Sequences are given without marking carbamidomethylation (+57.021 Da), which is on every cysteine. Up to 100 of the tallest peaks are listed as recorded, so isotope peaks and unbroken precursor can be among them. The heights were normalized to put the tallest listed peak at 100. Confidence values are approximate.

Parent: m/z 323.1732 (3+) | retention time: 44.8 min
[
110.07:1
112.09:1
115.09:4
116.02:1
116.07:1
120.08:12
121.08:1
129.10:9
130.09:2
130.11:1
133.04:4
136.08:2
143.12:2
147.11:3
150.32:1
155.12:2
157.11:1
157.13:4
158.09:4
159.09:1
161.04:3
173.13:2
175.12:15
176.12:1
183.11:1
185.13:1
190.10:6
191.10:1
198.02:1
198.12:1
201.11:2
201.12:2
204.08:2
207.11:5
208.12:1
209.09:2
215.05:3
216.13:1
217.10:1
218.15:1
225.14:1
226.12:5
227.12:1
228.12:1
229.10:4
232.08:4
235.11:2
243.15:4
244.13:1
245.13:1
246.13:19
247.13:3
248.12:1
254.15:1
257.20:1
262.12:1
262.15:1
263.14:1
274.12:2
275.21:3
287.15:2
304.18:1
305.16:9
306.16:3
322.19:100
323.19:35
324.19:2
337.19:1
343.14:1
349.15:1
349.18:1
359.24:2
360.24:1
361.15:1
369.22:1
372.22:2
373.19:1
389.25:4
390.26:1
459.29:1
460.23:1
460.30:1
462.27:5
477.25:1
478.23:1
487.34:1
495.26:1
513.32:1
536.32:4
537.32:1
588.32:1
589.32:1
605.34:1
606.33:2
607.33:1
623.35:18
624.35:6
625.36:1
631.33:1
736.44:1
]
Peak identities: 147.11 [y1] | 275.21 [y2] | 389.25 [y3] | 536.32 [y4] | 623.35 [y5] | 736.44 [y6] | 232.08 [b2] | 129.10 [y1-H2O] | 130.09 [y1-NH3] | 257.20 [y2-H2O] | 372.22 [y3-NH3] | 605.34 [y5-H2O] | 606.33 [y5-NH3] | 204.08 [a2] | 343.14 [int. CIS-H2O] | 349.15 [int. SFN] | 361.15 [int. CIS] | 477.25 [int. SFNK] | 120.08 [imm. F] | 133.04 [imm. C(cam)] | 121.08 [imm. F iso1] | 130.11 [y1-H2O iso1] | 390.26 [y3 iso1] | 537.32 [y4 iso1] | 607.33 [y5-NH3 iso1] | 624.35 [y5 iso1] | 625.36 [y5 iso2]
Putative peptide: ACISFNKK
Estimated confidence: 0.99
PTMs: only the fixed ones | Bonds covered: 6 of 7 | Protein's organism: Homo sapiens | Stretches of unproven order: A1-C2

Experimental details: The sample was obtained from Homo sapiens. The sample: strain: HEK293T; material: cells; method: Q Exactive, data-dependent MS/MS. Peptides were generated by digestion with trypsin. Fragmentation: HCD.